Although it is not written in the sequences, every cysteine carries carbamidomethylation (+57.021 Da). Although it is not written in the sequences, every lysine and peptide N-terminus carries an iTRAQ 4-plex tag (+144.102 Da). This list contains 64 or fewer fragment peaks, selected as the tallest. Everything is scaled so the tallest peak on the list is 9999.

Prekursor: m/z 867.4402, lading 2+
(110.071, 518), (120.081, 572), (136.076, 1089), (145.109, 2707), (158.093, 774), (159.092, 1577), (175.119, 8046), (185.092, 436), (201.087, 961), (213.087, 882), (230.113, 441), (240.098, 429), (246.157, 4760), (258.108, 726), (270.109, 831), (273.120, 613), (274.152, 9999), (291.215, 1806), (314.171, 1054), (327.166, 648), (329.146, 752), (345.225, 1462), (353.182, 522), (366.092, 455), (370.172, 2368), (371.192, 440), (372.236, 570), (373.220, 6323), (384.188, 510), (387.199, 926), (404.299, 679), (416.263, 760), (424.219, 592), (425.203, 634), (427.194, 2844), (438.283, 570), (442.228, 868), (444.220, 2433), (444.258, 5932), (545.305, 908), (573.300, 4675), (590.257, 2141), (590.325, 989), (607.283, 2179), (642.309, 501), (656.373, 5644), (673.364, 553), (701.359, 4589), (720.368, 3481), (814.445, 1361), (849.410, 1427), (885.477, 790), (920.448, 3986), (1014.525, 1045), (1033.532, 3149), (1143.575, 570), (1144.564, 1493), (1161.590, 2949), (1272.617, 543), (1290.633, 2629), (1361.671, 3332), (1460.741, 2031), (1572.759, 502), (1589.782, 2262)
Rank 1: EVAEQLAEIYGPDR
Certainty: 99%
Modifications: only the fixed ones; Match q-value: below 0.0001; Protein match: Dolichol-phosphate mannosyltransferase subunit 1 (Dpm1, O70152); Location: 73-86; Measured neutral mass: 1732.866 Da
Explained peaks: immonium Y at 136.08 | whole tag at 145.11 | y1-NH3 at 158.09 | y1 at 175.12 | internal PD-CO at 185.09 | internal AE at 201.09 | internal PD at 213.09 | internal EQ-CO at 230.11 | internal EQ-H2O at 240.10 | a1 at 246.16 | internal EQ at 258.11 | internal GPD at 270.11 | y2-NH3 at 273.12 | b1 at 274.15 | internal LAE at 314.17 | internal AEQ at 329.15 | a2 at 345.23 | internal EQL-H2O at 353.18 | y3-NH3 at 370.17 | internal EQL at 371.19 | b2 at 373.22 | y3 at 387.20 | a3 at 416.26 | y4-NH3 at 427.19 | internal AEQL at 442.23 | y4 at 444.22 | b3 at 444.26 | a4 at 545.31 | b4 at 573.30 | y5-NH3 at 590.26 | y5 at 607.28 | a5 at 673.36 | b5 at 701.36 | y6 at 720.37 | b6 at 814.45 | y7 at 849.41 | b7 at 885.48 | y8 at 920.45 | b8 at 1014.53 | y9 at 1033.53 | y10-H2O at 1143.58 | y10-NH3 at 1144.56 | y10 at 1161.59 | y11-H2O at 1272.62 | y11 at 1290.63 | y12 at 1361.67 | y13 at 1460.74

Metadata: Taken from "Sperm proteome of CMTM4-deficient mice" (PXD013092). The sample derives from Mus musculus. Experimental condition: material: sperm; itraq mix: Cmtm4 knockout and wild type. Protein cleavage by trypsin. Instrument: Q Exactive.